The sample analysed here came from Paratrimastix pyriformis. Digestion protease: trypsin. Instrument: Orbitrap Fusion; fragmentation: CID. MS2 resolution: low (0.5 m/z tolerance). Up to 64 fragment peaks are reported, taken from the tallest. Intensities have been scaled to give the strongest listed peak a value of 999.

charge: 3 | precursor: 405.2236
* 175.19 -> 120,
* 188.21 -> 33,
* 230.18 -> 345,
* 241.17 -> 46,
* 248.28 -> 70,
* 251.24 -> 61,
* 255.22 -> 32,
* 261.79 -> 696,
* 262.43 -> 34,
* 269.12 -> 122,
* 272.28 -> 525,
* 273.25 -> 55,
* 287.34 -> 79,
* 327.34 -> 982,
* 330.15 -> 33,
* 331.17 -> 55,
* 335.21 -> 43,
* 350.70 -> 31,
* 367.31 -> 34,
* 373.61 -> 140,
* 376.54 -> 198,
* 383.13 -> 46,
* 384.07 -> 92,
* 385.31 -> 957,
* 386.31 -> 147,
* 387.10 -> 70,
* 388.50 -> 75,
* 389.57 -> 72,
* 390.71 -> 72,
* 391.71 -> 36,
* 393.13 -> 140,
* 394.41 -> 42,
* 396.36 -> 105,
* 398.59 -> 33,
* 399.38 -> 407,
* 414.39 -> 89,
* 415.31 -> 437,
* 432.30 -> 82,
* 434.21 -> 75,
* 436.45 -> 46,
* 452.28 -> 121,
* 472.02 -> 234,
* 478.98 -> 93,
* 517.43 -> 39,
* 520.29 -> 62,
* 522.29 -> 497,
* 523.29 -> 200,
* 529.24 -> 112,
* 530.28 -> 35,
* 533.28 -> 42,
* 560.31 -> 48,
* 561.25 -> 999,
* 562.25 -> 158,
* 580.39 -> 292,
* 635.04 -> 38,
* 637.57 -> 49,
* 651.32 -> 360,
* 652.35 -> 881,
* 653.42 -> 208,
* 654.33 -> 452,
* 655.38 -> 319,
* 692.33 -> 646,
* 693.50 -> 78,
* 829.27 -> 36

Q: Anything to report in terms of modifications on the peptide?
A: Reportable modification: yes; a TMT 6/10/11-plex tag on the N-terminus.

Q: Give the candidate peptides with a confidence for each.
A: (tmt)-TTEMHLPR
Probability: 99%

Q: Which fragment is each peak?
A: 175.19 (y1), 261.79 (y4++), 272.28 (y2), 327.34 (y5++), 331.17 (b1), 367.31 (y3-H2O), 385.31 (y3), 386.31 (y3 isotope), 399.38 (prec-H2O+++), 415.31 (b5++), 432.30 (b2), 472.02 (b6++), 520.29 (b7++), 522.29 (y4), 523.29 (y4 isotope), 533.28 (a3), 561.25 (b3), 562.25 (b3 isotope), 692.33 (b4), 693.50 (b4 isotope)

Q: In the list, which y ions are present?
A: y1, y2, y3, y4 and y5.

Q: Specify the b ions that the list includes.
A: b1, b2, b3, b4, b5, b6 and b7.

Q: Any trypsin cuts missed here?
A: Zero.